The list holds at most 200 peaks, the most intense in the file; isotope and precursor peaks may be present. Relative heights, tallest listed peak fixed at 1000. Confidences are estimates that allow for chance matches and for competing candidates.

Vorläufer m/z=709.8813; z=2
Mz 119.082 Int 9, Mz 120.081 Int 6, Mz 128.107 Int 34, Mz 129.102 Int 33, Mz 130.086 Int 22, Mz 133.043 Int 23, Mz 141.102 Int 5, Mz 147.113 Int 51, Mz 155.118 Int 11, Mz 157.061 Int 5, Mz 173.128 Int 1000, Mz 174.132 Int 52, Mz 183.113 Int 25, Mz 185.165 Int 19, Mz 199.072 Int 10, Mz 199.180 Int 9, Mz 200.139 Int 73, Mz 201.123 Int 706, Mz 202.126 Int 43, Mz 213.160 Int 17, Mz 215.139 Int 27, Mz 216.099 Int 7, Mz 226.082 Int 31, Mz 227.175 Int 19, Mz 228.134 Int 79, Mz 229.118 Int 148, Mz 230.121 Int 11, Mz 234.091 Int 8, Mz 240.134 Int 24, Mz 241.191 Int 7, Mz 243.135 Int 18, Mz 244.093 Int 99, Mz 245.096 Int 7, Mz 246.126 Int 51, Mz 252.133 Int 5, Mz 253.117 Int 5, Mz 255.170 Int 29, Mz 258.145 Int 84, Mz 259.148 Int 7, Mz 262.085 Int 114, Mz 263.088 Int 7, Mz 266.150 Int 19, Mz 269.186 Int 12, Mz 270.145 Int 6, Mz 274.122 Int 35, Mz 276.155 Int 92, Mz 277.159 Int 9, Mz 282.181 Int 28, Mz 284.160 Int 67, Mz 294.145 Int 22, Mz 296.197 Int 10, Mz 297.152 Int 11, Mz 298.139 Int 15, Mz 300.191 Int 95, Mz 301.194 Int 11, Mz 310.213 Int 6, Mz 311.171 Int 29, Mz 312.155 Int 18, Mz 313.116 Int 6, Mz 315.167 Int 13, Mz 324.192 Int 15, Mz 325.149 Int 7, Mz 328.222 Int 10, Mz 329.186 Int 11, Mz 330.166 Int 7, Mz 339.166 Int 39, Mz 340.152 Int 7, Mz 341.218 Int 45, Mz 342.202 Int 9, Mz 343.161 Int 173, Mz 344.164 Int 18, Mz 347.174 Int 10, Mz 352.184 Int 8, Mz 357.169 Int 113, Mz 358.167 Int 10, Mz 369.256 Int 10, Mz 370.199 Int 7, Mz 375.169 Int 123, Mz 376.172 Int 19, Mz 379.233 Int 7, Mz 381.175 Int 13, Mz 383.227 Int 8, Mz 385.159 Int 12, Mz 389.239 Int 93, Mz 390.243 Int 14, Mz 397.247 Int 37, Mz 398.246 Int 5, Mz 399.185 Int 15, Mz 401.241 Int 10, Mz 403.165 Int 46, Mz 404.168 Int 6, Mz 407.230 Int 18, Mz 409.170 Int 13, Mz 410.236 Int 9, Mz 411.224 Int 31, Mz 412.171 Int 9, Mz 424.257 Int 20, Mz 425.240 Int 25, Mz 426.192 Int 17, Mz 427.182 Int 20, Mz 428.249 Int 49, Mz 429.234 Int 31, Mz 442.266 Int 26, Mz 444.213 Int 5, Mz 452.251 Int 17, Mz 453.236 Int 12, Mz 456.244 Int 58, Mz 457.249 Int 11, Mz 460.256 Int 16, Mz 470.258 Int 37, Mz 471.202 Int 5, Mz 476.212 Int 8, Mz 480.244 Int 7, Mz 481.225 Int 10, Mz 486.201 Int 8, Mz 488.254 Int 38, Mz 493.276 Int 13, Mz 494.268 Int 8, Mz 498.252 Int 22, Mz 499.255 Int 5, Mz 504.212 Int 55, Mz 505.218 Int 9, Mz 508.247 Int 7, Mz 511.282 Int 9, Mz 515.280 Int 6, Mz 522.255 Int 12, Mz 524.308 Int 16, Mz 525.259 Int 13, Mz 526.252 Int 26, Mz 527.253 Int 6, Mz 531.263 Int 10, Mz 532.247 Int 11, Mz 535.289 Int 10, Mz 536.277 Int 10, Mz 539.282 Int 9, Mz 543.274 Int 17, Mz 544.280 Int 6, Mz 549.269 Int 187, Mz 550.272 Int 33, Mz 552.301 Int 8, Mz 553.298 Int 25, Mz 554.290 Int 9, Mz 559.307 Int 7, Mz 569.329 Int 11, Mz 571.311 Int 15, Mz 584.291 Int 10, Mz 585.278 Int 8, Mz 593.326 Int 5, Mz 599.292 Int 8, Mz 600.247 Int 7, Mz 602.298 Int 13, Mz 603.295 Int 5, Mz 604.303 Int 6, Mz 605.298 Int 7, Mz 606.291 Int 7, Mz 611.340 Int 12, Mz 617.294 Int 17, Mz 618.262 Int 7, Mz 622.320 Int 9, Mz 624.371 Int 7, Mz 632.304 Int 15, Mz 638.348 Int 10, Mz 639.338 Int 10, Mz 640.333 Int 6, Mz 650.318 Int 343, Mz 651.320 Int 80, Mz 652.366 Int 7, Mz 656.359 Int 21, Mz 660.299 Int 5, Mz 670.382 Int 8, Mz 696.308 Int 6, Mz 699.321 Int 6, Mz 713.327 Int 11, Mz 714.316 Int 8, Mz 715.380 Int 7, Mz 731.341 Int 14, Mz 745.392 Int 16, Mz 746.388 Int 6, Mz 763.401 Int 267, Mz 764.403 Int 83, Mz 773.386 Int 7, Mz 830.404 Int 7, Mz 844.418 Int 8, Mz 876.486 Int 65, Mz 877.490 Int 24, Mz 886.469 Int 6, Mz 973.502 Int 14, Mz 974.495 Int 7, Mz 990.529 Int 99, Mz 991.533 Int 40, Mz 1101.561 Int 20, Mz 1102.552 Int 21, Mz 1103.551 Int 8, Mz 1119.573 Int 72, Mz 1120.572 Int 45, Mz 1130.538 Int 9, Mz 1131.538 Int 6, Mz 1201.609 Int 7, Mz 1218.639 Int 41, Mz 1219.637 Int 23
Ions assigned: 173.128 (a2), 201.123 (b2), 650.318 (y5), 763.401 (y6), 549.269 (y4), 343.161 (int. VEN), 229.118 (int. VE), 375.169 (int. ITC(cam)), 262.085 (int. TC(cam)), 244.093 (int. EN), 990.529 (y8), 300.191 (b3), 389.239 (y3), 276.155 (y2), 258.145 (y2-H2O), 764.403 (y6+i), 651.320 (y5+i), 228.134 (int. NI), 200.139 (int. NI-CO), 1119.573 (y9), 876.486 (y7), 456.244 (int. IVEN), 504.212 (int. TC(cam)IE), 174.132 (a2+i), 246.126 (int. C(cam)I-CO), 147.113 (y1), 403.165 (int. C(cam)IE), 341.218 (int. NII), 1120.572 (y9+i), 202.126 (b2+i), 1218.639 (y10), 991.533 (y8+i), 488.254 (int. IITC(cam)), 470.258 (int. ENII), 274.122 (int. C(cam)I), 550.272 (y4+i), 129.102 (y1-H2O), 429.234 (b4), 411.224 (b4-H2O), 226.082 (int. EN-H2O), 282.181 (b3-H2O), 215.139 (int. IT), 442.266 (int. NIIT), 526.252 (b5-NH3), 183.113 (b2-H2O), 877.490 (y7+i), 133.043 (Imm-C(cam)), 1219.637 (y10+i), 130.086 (y1-NH3), 656.359 (b6), 1102.552 (y9-NH3), 1101.561 (y9-H2O), 227.175 (int. II), 376.172 (int. ITC(cam)+i), 185.165 (int. IV-CO), 344.164 (int. VEN+i), 243.135 (int. IE), 213.160 (int. IV), 543.274 (b5), 745.392 (y6-H2O), 632.304 (y5-H2O), 324.192 (int. IVE-H2O), 973.502 (y8-NH3), 390.243 (y3+i), 532.247 (y4-NH3), 230.121 (int. VE+i), 457.249 (int. IVEN+i), 301.194 (b3+i), 531.263 (y4-H2O), 328.222 (int. IIT), 638.348 (b6-H2O), 639.338 (b6-NH3), 401.241 (a4), 505.218 (int. TC(cam)IE+i), 342.202 (int. IVE), 199.180 (int. II-CO), 277.159 (y2+i), 1103.551 (y9-NH3+i), 234.091 (int. TC(cam)-CO), 1201.609 (y10-NH3), 259.148 (y2-H2O+i), 263.088 (int. TC(cam)+i), 325.149 (int. VEN-H2O), 245.096 (int. EN+i), 216.099 (int. EN-CO), 527.253 (b5-NH3+i), 310.213 (int. IIT-H2O), 515.280 (a5), 404.168 (int. C(cam)IE+i), 544.280 (b5+i)
Likeliest peptide: SIVENIITC(cam)IEK [secure, 99%]
Molecular formula: C61H107N15O21S | Matched intensity: 79% | Backbone bonds with an ion: 10 of 11

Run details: Sample details: run type: standard. Fragmentation mode: HCD. Sample: chemically synthesised peptides.